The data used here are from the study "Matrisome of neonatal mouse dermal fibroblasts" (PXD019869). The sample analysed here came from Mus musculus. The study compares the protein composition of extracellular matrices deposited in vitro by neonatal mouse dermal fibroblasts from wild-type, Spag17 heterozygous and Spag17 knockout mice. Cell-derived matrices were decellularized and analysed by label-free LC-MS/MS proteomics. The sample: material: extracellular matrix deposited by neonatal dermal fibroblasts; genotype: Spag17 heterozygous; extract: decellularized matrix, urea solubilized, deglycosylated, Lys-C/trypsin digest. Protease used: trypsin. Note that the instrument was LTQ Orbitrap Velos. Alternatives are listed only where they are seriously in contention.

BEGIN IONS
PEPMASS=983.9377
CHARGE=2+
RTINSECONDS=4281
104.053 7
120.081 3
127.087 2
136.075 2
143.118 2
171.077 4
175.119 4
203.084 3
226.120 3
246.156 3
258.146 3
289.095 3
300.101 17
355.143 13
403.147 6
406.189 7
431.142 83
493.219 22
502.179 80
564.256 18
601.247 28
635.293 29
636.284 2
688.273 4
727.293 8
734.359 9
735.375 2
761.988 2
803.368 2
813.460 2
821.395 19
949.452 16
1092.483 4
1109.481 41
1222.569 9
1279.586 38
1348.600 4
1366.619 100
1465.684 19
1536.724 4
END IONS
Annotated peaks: y1 (175.119), y2 (246.156), y3 (406.189), y4 (493.219), y5 (564.256), y6 (635.293), y7 (734.359), y8 (821.395), y9 (949.452), y10 (1109.481), y11 (1222.569), y12 (1279.586), y13 (1366.619), y14 (1465.684), y15 (1536.724), b3 (300.101), b4 (431.142), b5 (502.179), b6 (601.247), b7 (688.273), y13-H2O (1348.600), b8-H2O (727.293), a4 (403.147), int(MA) (203.084), int(AVS) (258.146), int(C[Carbamidomethyl]Q) (289.095), imm. M (104.053)
Ranking: {"C[Pyro-carbamidomethyl]GVMAVSGLC[Carbamidomethyl]QSVAASC[Carbamidomethyl]AR": "likely, 70%", "other": "unlikely, 30%"}
Measured neutral mass: 1965.861 Da